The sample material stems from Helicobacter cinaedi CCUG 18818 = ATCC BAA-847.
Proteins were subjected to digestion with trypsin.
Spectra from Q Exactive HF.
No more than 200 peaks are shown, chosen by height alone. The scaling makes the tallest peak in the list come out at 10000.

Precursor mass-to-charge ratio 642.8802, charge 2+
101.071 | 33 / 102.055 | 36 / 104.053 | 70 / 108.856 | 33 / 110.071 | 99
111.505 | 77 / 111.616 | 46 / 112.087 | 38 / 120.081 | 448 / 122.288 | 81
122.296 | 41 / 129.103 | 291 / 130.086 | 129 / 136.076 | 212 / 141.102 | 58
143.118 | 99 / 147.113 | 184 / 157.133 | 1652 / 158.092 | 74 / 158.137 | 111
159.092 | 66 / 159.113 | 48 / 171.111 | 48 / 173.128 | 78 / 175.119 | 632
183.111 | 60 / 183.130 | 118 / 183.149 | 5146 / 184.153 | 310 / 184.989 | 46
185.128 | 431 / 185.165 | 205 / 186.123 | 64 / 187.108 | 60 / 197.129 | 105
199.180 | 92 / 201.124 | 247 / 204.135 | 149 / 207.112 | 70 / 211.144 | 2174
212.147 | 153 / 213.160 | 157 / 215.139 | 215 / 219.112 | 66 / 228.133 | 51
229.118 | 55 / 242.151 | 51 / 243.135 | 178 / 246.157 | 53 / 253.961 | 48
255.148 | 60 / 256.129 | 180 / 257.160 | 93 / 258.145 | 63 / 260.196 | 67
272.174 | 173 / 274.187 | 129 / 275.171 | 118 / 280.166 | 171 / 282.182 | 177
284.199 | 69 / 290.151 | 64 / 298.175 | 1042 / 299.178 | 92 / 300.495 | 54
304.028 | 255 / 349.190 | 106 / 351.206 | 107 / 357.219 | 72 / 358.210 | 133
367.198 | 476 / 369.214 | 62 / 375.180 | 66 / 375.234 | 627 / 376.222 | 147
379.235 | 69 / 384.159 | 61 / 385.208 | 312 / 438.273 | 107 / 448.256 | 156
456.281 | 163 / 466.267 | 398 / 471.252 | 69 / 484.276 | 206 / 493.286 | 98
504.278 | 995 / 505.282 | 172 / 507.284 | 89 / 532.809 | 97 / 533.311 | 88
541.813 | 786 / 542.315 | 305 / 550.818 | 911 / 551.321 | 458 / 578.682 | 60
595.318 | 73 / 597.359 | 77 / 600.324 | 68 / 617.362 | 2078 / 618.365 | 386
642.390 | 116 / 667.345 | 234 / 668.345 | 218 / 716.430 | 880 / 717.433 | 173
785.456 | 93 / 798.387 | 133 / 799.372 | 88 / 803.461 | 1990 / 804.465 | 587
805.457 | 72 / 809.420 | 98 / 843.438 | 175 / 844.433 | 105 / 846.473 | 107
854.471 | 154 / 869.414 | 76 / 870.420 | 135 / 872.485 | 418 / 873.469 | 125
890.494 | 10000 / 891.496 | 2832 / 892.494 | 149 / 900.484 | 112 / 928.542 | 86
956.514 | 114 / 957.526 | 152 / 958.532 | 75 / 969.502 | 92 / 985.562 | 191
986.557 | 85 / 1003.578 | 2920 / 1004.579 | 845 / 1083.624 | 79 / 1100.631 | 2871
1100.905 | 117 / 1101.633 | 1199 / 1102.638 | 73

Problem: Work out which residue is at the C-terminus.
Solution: Arginine, written R.

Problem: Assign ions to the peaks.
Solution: 175.12 y1, 274.19 y2, 375.23 y3, 504.28 y4, 617.36 y5, 716.43 y6, 803.46 y7, 890.49 y8, 1003.58 y9, 1100.63 y10, 550.82 y10^2, 185.13 b2, 282.18 b3, 158.09 y1-17, 257.16 y2-17, 358.21 y3-17, 785.46 y7-18, 872.49 y8-18, 873.47 y8-17, 985.56 y9-18, 493.29 y9-18^2, 541.81 y10-18^2, 157.13 a2, 159.11 SV-28 internal, 173.13 LS-28 internal, 183.11 LS-18 internal, 183.15 IP-28 internal, 185.17 VI-28 internal, 187.11 SV internal, 201.12 LS internal, 211.14 IP internal, 213.16 VI internal, 215.14 IE-28 internal, 243.14 IE internal, 280.17 PLS-18 internal, 298.18 PLS internal, 385.21 PLSS internal, 484.28 PLSSV internal, 597.36 PLSSVI internal, 102.06 immonium E, 112.09 immonium R-17, 158.14 a2 isotope, 184.15 IP-28 internal isotope, 212.15 IP internal isotope, 299.18 PLS internal isotope, 505.28 y4 isotope, 542.32 y10-18^2 isotope, 551.32 y10^2 isotope, 618.37 y5 isotope, 717.43 y6 isotope, 804.47 y7 isotope, 891.50 y8 isotope, 892.49 y8 2nd isotope, 986.56 y9-18 isotope, 1004.58 y9 isotope, 1101.63 y10 isotope, 1102.64 y10 2nd isotope

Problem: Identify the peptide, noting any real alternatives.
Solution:
1. AIPLSSVIETVR, probability 0.99

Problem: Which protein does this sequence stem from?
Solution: histidine kinase (cheA, A0AAI8QHY6), residues 520 to 531.

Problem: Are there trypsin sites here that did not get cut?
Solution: Count: 0.